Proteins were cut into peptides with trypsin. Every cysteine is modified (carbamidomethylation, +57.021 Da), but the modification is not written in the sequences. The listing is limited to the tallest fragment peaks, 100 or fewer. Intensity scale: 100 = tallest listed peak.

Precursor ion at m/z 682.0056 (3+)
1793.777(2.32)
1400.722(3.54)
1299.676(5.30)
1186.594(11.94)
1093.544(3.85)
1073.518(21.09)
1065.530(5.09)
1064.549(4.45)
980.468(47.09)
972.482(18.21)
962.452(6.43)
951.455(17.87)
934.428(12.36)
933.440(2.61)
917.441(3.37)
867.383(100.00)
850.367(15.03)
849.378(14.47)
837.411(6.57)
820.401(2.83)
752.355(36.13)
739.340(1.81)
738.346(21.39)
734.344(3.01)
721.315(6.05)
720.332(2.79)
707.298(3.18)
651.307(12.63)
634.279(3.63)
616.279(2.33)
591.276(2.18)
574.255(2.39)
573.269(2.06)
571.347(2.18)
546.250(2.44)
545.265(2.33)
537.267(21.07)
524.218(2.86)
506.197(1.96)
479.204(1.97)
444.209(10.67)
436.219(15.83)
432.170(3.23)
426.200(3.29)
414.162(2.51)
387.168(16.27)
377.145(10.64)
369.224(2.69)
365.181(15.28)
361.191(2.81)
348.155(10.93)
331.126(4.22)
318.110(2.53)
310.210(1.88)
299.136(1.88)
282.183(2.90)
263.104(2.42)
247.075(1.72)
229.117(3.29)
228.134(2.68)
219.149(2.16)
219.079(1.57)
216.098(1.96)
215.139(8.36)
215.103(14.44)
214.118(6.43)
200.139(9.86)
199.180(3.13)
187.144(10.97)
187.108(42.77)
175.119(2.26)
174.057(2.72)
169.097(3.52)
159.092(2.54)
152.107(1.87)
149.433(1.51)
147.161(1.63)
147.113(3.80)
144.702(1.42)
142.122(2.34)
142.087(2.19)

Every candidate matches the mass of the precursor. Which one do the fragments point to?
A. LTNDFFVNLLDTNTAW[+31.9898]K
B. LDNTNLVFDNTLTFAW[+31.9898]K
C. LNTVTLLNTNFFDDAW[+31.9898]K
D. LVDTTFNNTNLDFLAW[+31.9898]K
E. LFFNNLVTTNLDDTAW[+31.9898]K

A, peptide LTNDFFVNLLDTNTAW[+31.9898]K. Matched fragment ions of the b and y series: 16 for A, 5 for B, 4 for C, 3 for D and 4 for E.

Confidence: high, 90%
Peak assignments:
867.38 y(7)
980.47 y(8)
752.36 y(6)
738.35 b(6)
537.27 y(4)
951.46 b(8)
436.22 y(3)
365.18 y(2)
850.37 y(7)-NH3
849.38 y(7)-H2O
651.31 y(5)
934.43 b(8)-NH3
187.14 a(2)
348.16 y(2)-NH3
444.21 b(4)
377.15 NDF internal
200.14 NL-CO internal
215.14 b(2)
837.41 b(7)
962.45 y(8)-H2O
214.12 VN internal
721.32 b(6)-NH3
1064.55 b(9)
331.13 TND internal
1093.54 y(9)
147.11 y(1)
634.28 y(5)-NH3
229.12 LD internal
426.20 b(4)-H2O
432.17 DTNT internal
734.34 y(6)-H2O
720.33 b(6)-H2O
228.13 NL internal
933.44 b(8)-H2O
159.09 W immonium
263.10 DF internal
574.26 b(5)-NH3
591.28 b(5)
573.27 b(5)-H2O
216.10 TN internal